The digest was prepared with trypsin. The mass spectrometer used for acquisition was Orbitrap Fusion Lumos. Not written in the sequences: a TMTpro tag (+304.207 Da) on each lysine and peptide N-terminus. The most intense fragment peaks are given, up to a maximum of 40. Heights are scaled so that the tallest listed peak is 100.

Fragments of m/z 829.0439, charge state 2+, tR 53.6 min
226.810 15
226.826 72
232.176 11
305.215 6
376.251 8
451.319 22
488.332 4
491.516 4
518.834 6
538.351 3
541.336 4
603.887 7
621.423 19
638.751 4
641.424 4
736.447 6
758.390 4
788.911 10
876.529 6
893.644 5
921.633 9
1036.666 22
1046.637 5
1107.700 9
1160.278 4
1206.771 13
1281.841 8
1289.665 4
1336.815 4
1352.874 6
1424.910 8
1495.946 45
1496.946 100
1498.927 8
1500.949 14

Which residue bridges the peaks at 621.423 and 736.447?
They sit 115.024 apart, and that matches aspartate (D) (residue mass 115.027).

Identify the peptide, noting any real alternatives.
ALKDAVK [95%]

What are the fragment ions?
intact tag = 305.215; b1 = 376.251; y1 = 451.319; b4++ = 518.834; b6++ = 603.887; y3 = 621.423; y6++ = 641.424; y4 = 736.447; a3 = 893.644; b3 = 921.633; b4 = 1036.666; b5 = 1107.700; b6 = 1206.771; y6 = 1281.841